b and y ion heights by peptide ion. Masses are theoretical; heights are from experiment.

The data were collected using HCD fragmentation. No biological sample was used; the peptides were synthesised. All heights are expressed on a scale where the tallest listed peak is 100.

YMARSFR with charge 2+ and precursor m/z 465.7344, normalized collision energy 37
- 175.119=100 y1
- 283.164=5 y4(2+)
- 295.111=38 b2
- 318.682=18 y5(2+)
- 322.187=15 y2
- 366.148=5 b3
- 384.203=30 y6(2+)
- 409.219=55 y3
- 522.249=20 b4
- 609.281=15 b5
- 636.358=10 y5
- 756.350=15 b6
- 767.398=8 y6

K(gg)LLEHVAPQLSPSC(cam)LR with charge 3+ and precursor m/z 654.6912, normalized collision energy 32
- 175.119=11 y1
- 288.203=2 y2
- 316.663=19 y5(2+)
- 356.229=6 b2
- 360.179=5 y6(2+)
- 368.211=23 b5(2+)
- 417.745=11 b6(2+)
- 448.234=4 y3
- 453.264=15 b7(2+)
- 469.313=5 b3
- 501.790=6 b8(2+)
- 529.277=23 y9(2+)
- 535.266=13 y4
- 564.795=2 y10(2+)
- 565.819=14 b9(2+)
- 598.356=9 b4
- 622.362=5 b10(2+)
- 632.318=100 y5
- 665.878=2 b11(2+)
- 682.859=1 y12(2+)
- 719.350=80 y6
- 735.415=27 b5
- 747.380=1 y13(2+)
- 803.922=2 y14(2+)
- 832.435=58 y7
- 834.483=19 b6
- 905.520=52 b7
- 960.493=13 y8
- 1002.573=1 b8
- 1057.546=40 y9
- 1128.583=9 y10
- 1130.632=8 b9
- 1227.651=2 y11
- 1243.716=1 b10

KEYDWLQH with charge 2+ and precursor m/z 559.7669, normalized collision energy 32
- 156.077=100 y1
- 258.145=7 b2
- 284.135=16 y2
- 397.219=13 y3
- 421.208=6 b3
- 536.235=15 b4
- 583.299=11 y4
- 698.326=10 y5
- 722.314=12 b5
- 835.398=15 b6
- 861.389=27 y6
- 963.457=8 b7
- 990.432=21 y7

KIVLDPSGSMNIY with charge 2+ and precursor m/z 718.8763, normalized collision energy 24
- 182.081=19 y1
- 242.186=4 b2
- 295.165=21 y2
- 341.255=12 b3
- 409.208=4 y3
- 449.256=3 b9(2+)
- 454.339=23 b4
- 514.776=6 b10(2+)
- 540.249=1 y4
- 569.366=43 b5
- 571.797=69 b11(2+)
- 628.339=100 b12(2+)
- 753.451=4 b7
- 810.472=3 b8
- 868.387=16 y8
- 897.504=12 b9
- 983.414=4 y9
- 1028.544=17 b10
- 1096.498=2 y10
- 1142.587=63 b11
- 1195.566=1 y11
- 1255.672=10 b12

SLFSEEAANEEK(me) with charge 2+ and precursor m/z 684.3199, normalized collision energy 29
- 161.128=5 y1
- 201.123=55 b2
- 290.171=14 y2
- 348.192=18 b3
- 419.214=5 y3
- 435.224=5 b4
- 467.212=1 y8(2+)
- 510.728=3 y9(2+)
- 533.257=17 y4
- 584.262=17 y10(2+)
- 604.294=34 y5
- 675.331=56 y6
- 764.346=1 b7
- 804.373=53 y7
- 933.416=45 y8
- 1020.448=100 y9
- 1167.516=58 y10

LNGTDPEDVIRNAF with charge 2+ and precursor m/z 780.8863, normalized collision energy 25
- 166.086=6 y1
- 228.134=23 b2
- 237.123=2 y2
- 285.156=9 b3
- 351.166=7 y3
- 386.203=7 b4
- 501.230=37 b5
- 507.267=26 y4
- 530.775=19 y9(2+)
- 588.288=4 y10(2+)
- 620.352=19 y5
- 662.828=6 b12(2+)
- 667.323=9 y12(2+)
- 698.347=23 b13(2+)
- 719.420=11 y6
- 724.344=11 y13(2+)
- 727.326=3 b7
- 834.447=11 y7
- 941.421=4 b9
- 963.489=3 y8
- 1054.505=4 b10
- 1060.542=100 y9
- 1175.569=23 y10
- 1210.606=3 b11
- 1276.617=4 y11
- 1333.638=16 y12

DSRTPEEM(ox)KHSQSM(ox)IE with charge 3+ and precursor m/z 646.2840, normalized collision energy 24
- 148.060=50 y1
- 261.145=75 y2
- 838.854=100 b14(2+)
- 895.396=25 b15(2+)

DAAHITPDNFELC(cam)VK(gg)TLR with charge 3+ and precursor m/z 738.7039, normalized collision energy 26
- 175.119=18 y1
- 187.071=3 b2
- 258.108=2 b3
- 288.203=12 y2
- 316.198=3 y4(2+)
- 365.732=7 y5(2+)
- 389.251=34 y3
- 395.167=26 b4
- 445.747=29 y6(2+)
- 468.215=18 b9(2+)
- 502.289=37 y7(2+)
- 508.251=24 b5
- 541.749=41 b10(2+)
- 566.811=8 y8(2+)
- 606.270=40 b11(2+)
- 609.299=53 b6
- 631.389=63 y4
- 640.345=10 y9(2+)
- 662.812=11 b12(2+)
- 706.352=2 b7
- 730.457=50 y5
- 742.827=9 b13(2+)
- 792.362=2 b14(2+)
- 803.406=24 y12(2+)
- 821.379=14 b8
- 853.930=27 y13(2+)
- 890.488=100 y6
- 910.472=7 y14(2+)
- 913.431=7 b15(2+)
- 935.422=60 b9
- 963.954=1 b16(2+)
- 979.002=4 y15(2+)
- 1003.572=66 y7
- 1014.520=2 y16(2+)
- 1020.496=2 b17(2+)
- 1082.490=22 b10
- 1132.614=27 y8
- 1211.533=38 b11
- 1279.683=4 y9
- 1324.617=14 b12
- 1484.647=4 b13
- 1508.753=1 y11
- 1583.716=3 b14